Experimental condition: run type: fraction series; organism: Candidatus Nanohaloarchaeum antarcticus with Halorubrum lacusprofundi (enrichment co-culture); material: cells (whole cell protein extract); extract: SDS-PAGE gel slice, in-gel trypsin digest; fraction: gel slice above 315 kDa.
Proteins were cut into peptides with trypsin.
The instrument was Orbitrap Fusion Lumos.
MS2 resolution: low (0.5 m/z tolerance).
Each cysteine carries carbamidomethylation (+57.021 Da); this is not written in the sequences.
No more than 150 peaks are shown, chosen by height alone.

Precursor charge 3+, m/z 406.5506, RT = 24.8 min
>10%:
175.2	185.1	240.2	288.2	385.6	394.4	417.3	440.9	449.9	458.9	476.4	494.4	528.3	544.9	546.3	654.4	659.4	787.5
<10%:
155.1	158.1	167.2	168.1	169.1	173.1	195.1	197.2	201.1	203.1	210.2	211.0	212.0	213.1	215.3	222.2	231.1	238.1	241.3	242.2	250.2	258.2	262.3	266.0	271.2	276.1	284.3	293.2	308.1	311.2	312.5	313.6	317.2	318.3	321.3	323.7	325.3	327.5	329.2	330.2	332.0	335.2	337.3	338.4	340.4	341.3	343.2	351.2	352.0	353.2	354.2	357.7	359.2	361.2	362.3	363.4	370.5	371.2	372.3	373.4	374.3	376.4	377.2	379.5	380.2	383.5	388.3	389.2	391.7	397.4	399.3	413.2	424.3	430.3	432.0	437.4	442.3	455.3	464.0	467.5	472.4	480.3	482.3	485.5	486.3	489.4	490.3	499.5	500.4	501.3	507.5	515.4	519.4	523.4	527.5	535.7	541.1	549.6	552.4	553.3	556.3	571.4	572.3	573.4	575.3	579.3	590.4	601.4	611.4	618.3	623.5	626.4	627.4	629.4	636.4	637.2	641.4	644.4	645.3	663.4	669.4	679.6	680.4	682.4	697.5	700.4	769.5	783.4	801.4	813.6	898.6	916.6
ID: ETAEKLEEIR
Confidence: 0.99
Formula: C51H88N14O20
Theoretical neutral mass: 1216.6299 Da
Fragment annotation:
y1 175.2
a2 203.1
b2-H2O 213.1
y2 288.2
y6++ 394.4
y3-H2O 399.3
b4-H2O 413.2
y3 417.3
y7-H2O++ 449.9
y7++ 458.9
y8-H2O++ 485.5
y8++ 494.4
y4-H2O 528.3
y9++ 544.9
y4 546.3
b6-H2O 654.4
y5 659.4
y6 787.5
y7 916.6